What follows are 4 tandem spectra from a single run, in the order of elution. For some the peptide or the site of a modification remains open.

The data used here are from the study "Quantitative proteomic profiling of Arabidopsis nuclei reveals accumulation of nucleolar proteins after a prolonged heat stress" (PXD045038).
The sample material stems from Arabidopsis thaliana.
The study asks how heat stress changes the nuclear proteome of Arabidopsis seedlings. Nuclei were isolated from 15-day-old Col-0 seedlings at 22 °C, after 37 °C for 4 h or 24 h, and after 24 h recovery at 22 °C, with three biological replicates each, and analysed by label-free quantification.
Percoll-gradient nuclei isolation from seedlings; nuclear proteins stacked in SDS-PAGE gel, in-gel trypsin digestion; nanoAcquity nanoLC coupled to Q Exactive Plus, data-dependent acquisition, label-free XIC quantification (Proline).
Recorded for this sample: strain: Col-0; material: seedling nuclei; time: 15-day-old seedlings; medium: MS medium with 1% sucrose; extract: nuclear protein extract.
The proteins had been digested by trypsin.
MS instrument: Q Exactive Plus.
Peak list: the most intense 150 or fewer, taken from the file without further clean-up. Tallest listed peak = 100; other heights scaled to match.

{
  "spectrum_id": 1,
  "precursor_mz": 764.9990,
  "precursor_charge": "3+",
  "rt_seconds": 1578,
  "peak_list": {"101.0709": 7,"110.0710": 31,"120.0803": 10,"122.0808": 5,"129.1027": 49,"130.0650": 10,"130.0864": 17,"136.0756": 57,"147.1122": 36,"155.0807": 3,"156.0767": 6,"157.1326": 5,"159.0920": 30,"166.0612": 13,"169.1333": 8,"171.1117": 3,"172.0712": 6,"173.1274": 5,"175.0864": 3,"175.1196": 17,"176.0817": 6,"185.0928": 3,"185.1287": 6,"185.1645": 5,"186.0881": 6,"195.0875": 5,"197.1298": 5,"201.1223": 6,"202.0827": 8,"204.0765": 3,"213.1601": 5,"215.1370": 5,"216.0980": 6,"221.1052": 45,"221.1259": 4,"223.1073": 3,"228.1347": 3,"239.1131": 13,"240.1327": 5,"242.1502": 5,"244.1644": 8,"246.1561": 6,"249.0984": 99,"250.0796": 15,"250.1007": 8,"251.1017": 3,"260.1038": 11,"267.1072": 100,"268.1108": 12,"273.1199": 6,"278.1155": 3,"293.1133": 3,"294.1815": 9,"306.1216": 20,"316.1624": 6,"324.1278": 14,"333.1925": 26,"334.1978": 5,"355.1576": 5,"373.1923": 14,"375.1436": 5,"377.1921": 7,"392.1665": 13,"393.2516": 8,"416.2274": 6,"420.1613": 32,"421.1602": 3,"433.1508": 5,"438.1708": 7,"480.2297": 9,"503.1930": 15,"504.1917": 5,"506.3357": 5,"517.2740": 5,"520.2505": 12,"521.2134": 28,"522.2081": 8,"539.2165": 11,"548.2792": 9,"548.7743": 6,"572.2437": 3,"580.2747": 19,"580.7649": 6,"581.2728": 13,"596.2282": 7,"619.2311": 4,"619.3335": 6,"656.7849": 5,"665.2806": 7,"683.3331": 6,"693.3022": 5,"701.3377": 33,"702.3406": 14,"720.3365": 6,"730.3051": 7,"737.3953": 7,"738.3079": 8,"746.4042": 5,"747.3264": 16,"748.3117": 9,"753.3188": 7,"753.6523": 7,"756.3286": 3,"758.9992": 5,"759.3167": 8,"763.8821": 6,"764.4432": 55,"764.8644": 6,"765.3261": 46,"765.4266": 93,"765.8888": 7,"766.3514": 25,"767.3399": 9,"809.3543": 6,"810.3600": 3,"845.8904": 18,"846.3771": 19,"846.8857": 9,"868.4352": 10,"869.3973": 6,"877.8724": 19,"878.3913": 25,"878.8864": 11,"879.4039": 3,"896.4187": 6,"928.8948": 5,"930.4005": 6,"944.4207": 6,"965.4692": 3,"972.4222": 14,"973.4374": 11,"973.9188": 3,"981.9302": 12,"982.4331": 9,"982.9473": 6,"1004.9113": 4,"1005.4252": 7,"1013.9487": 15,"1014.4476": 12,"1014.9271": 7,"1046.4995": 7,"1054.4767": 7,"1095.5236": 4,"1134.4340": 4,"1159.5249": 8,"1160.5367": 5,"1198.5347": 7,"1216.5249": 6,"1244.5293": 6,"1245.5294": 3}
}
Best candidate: unknown
Measured neutral mass: 2291.975 Da

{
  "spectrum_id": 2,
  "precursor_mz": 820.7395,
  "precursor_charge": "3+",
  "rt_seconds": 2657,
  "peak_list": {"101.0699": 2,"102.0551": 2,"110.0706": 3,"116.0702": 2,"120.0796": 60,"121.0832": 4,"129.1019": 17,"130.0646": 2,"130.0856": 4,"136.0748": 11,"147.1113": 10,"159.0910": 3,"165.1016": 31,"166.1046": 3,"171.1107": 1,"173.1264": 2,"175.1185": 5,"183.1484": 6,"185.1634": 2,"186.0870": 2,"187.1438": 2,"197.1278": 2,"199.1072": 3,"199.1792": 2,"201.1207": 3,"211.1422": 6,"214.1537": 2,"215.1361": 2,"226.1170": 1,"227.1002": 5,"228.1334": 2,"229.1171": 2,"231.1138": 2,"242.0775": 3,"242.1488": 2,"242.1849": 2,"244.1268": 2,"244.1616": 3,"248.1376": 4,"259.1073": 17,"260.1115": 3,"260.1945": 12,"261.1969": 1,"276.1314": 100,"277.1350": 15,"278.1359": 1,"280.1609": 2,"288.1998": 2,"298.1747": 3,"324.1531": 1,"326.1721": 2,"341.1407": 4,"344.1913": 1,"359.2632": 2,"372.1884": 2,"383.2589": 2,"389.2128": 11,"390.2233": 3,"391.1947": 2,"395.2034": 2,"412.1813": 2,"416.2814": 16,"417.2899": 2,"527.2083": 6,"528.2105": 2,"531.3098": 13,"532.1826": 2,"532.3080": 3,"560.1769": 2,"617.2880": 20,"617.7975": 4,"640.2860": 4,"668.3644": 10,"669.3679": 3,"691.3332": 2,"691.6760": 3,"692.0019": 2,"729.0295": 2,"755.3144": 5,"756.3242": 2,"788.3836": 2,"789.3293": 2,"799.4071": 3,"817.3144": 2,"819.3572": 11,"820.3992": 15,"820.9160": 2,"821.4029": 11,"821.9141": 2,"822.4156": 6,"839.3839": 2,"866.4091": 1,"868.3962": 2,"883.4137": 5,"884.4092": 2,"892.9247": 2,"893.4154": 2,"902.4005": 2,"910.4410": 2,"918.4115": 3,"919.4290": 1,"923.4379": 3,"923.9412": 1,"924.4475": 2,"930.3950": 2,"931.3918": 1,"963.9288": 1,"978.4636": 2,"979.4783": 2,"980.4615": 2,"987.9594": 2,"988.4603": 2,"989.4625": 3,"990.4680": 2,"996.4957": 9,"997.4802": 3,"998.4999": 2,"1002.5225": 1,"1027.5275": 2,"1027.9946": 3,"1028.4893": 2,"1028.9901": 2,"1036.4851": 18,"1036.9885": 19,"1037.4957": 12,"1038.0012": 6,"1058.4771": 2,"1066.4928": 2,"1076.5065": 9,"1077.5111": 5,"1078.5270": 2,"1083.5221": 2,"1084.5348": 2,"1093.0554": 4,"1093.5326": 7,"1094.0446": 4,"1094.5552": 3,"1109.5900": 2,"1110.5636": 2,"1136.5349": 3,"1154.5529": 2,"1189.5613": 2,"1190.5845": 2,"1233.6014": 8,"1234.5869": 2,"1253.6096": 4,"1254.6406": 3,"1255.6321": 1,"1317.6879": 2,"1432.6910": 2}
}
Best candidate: FQLPENADLDKISAVC[Trioxidation]HDGVLK - 85%; alternatively none of these - 15%
Source protein: 17.6 kDa class II heat shock protein (HSP17.6, P29830)
Measured neutral mass: 2459.197 Da
Ions assigned:
m/z 101.07: Q immonium
m/z 102.06: E immonium
m/z 110.07: H immonium
m/z 120.08: F immonium
m/z 121.08: F immonium iso1
m/z 129.10: y1-H2O
m/z 130.09: y1-NH3
m/z 147.11: y1
m/z 171.11: AV internal
m/z 173.13: IS-CO internal
m/z 183.15: LP-CO internal
m/z 186.09: NA internal
m/z 199.11: PE-CO internal
m/z 201.12: IS internal
m/z 211.14: LP internal
m/z 214.15: QL-CO internal
m/z 227.10: PE internal
m/z 229.12: DL internal
m/z 242.15: QL internal
m/z 242.18: y2-H2O
m/z 244.13: DK internal
m/z 248.14: a2
m/z 259.11: b2-NH3
m/z 260.11: b2-NH3 iso1
m/z 260.19: y2
m/z 261.20: y2 iso1
m/z 276.13: b2
m/z 277.14: b2 iso1
m/z 278.14: b2 iso2
m/z 326.17: y6-NH3²⁺
m/z 341.14: PEN internal
m/z 359.26: y3
m/z 372.19: b3-NH3
m/z 389.21: b3
m/z 412.18: PENA internal
m/z 416.28: y4
m/z 527.21: PENAD internal
m/z 528.21: PENAD internal iso1
m/z 531.31: y5
m/z 532.31: y5 iso1
m/z 640.29: PENADL internal
m/z 668.36: y6
m/z 669.37: y6 iso1
m/z 691.33: y19³⁺
m/z 729.03: y20³⁺
m/z 866.41: y16²⁺
m/z 918.41: y8
m/z 923.44: y17²⁺
m/z 923.94: y17²⁺ iso1
m/z 924.45: y17²⁺ iso2
m/z 987.96: y18²⁺
m/z 988.46: y18²⁺ iso1
m/z 989.46: y9
m/z 990.47: y9 iso1
m/z 1027.99: y19-NH3²⁺
m/z 1028.49: y19-NH3²⁺ iso1
m/z 1028.99: y19-NH3²⁺ iso2
m/z 1036.49: y19²⁺
m/z 1036.99: y19²⁺ iso1
m/z 1037.50: y19²⁺ iso2
m/z 1038.00: y19²⁺ iso3
m/z 1058.48: y10-H2O
m/z 1076.51: y10
m/z 1077.51: y10 iso1
m/z 1084.53: y20-NH3²⁺
m/z 1093.06: y20²⁺
m/z 1189.56: y11
m/z 1253.61: b11-H2O
m/z 1317.69: y12
m/z 1432.69: y13

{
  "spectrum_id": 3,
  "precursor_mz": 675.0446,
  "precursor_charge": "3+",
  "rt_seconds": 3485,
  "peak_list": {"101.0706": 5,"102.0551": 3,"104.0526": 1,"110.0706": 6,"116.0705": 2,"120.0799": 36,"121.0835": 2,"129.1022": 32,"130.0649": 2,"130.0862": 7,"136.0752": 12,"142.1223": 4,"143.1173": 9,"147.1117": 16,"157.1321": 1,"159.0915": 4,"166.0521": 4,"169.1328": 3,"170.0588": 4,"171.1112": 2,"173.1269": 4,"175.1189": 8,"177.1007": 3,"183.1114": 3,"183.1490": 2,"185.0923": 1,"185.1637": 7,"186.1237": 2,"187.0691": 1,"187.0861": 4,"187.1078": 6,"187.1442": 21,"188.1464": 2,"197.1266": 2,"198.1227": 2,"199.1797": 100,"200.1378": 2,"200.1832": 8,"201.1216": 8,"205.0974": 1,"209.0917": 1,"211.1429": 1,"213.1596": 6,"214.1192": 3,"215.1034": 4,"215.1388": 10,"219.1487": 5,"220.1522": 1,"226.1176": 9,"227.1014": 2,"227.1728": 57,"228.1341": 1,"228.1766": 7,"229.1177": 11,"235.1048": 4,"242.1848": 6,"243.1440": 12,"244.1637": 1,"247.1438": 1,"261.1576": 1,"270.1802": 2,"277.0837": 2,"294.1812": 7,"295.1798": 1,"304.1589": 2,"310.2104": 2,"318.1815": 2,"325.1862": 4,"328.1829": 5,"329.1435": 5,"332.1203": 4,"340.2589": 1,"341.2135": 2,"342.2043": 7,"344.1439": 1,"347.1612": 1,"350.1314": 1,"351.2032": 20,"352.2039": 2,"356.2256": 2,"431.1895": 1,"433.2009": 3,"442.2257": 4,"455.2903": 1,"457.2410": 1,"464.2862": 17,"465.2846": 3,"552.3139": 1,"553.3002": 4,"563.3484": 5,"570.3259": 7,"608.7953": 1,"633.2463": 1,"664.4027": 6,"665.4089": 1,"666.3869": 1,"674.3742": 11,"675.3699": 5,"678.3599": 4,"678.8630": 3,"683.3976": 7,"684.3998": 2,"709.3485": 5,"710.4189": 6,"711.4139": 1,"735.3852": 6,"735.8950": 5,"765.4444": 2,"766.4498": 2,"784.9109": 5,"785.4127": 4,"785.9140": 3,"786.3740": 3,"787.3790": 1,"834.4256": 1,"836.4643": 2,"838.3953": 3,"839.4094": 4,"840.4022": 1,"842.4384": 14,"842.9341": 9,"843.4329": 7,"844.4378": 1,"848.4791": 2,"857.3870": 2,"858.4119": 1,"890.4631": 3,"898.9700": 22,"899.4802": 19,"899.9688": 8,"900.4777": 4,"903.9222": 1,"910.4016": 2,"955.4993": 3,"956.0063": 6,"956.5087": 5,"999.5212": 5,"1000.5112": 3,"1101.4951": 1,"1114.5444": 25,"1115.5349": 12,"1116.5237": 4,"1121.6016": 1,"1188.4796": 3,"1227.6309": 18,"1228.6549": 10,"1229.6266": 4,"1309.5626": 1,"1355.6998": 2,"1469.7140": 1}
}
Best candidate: ILIDVNKIDM[Dioxidation]ATTVLGFK - 90%
Measured neutral mass: 2022.112 Da
Ions assigned:
m/z 104.05: M immonium
m/z 120.08: F immonium
m/z 121.08: F immonium iso1
m/z 129.10: y1-H2O
m/z 130.09: y1-NH3
m/z 143.12: LG-CO internal
m/z 147.11: y1
m/z 171.11: LG internal
m/z 173.13: TV-CO internal
m/z 177.10: GF-CO internal
m/z 183.11: TV-H2O internal
m/z 185.16: VL-CO internal
m/z 186.12: VN-CO internal
m/z 187.11: DV-CO internal
m/z 199.18: a2
m/z 200.18: a2 iso1
m/z 201.12: TV internal
m/z 205.10: GF internal
m/z 213.16: VL internal
m/z 214.12: VN internal
m/z 215.10: DV internal
m/z 227.17: b2
m/z 228.18: b2 iso1
m/z 229.12: ID internal
m/z 242.18: KI internal
m/z 243.14: NK internal
m/z 270.18: VLG internal
m/z 294.18: y2
m/z 318.18: LGF internal
m/z 329.14: DVN internal
m/z 340.26: b3
m/z 342.20: LID internal
m/z 351.20: y3
m/z 352.20: y3 iso1
m/z 356.23: NKI internal
m/z 442.23: IDVN internal
m/z 455.29: b4
m/z 457.24: DVNK internal
m/z 464.29: y4
m/z 563.35: y5
m/z 664.40: y6
m/z 665.41: y6 iso1
m/z 678.36: y12²⁺
m/z 678.86: y12²⁺ iso1
m/z 735.39: y13²⁺
m/z 765.44: y7
m/z 784.91: y14²⁺
m/z 785.41: y14²⁺ iso1
m/z 785.91: y14²⁺ iso2
m/z 842.44: y15²⁺
m/z 842.93: y15²⁺ iso1
m/z 843.43: y15²⁺ iso2
m/z 890.46: y16-NH3²⁺
m/z 898.97: y16²⁺
m/z 955.50: y17²⁺
m/z 956.01: y17²⁺ iso1
m/z 956.51: y17²⁺ iso2
m/z 999.52: y9
m/z 1114.54: y10
m/z 1227.63: y11
m/z 1355.70: y12

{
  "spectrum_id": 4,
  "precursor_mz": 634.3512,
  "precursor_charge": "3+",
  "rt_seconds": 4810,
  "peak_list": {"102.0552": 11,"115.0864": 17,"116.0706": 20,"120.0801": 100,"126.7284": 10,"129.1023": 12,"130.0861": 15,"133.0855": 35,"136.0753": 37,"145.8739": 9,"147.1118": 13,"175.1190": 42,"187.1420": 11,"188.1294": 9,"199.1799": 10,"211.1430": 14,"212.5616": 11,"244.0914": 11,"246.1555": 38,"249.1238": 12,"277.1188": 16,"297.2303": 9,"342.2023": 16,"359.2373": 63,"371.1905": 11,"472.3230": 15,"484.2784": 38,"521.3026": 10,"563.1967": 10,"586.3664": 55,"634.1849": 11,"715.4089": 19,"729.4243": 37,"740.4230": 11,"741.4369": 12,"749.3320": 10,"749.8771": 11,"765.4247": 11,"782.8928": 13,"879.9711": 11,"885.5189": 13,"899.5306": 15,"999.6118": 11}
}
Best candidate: AALDLIFEEGLE[Methyl]NIIAR - 60%; alternatively AALDLIFE[Methyl]EGLENIIAR - 15%; alternatively AALDLIFEE[Methyl]GLENIIAR - 15%
Measured neutral mass: 1900.032 Da
Ions assigned for the first candidate:
m/z 102.06: E immonium
m/z 115.09: a2
m/z 120.08: F immonium
m/z 175.12: y1
m/z 246.16: y2
m/z 249.12: FE-CO internal
m/z 277.12: FE internal
m/z 342.20: LDL internal
m/z 359.24: y3
m/z 371.19: b4
m/z 472.32: y4
m/z 484.28: b5
m/z 586.37: y5
m/z 729.42: y6
m/z 899.53: y8